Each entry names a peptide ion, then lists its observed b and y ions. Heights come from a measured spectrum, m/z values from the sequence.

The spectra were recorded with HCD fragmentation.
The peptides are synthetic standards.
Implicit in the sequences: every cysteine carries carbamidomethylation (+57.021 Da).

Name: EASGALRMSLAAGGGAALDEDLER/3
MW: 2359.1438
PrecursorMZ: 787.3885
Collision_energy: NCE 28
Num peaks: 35
175.119 33 y1
201.087 13 b2
304.162 7 y2
417.246 17 y3
508.763 9 b10^2
532.273 17 y4
544.282 13 b11^2
579.800 7 b12^2
601.786 4 y12^2
608.311 11 b13^2
636.822 9 b14^2
637.305 7 y13^2
661.315 26 y5
665.333 26 b15^2
685.363 7 b7
700.851 26 b16^2
776.342 93 y6
889.426 100 y7
903.435 17 b9
960.463 80 y8
972.994 7 y19^2
1016.519 11 b10
1031.500 26 y9
1037.023 7 y21^2
1080.539 24 y22^2
1087.556 33 b11
1088.522 24 y10
1145.543 24 y11
1158.594 22 b12
1202.565 41 y12
1215.615 13 b13
1272.636 9 b14
1273.602 22 y13
1329.658 7 b15
1471.732 7 b17

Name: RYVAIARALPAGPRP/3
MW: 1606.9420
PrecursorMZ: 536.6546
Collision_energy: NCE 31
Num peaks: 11
116.071 29 y1
297.672 29 y6^2
415.753 43 b7^2
507.814 29 b9^2
591.859 43 b11^2
594.336 100 y6
603.361 14 b5
620.370 71 b12^2
644.896 29 y13^2
726.428 57 y14^2
778.457 29 y8

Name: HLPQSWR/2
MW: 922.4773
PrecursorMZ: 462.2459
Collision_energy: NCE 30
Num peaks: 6
175.119 3 y1
251.150 43 b2
337.174 4 y5^2
576.289 1 y4
673.342 100 y5
786.426 9 y6

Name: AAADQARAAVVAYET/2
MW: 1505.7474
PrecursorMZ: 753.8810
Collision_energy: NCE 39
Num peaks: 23
120.066 22 y1
143.081 19 b2
214.119 7 b3
249.108 7 y2
329.146 5 b4
342.675 6 b7^2
378.193 20 b8^2
412.171 3 y3
413.712 24 b9^2
457.204 5 b5
463.246 10 b10^2
512.780 2 b11^2
528.241 4 b6
684.342 24 b7
755.379 19 b8
826.417 60 b9
925.485 100 b10
979.521 2 y9
1024.553 36 b11
1050.558 2 y10
1095.591 46 b12
1258.654 6 b13
1387.696 1 b14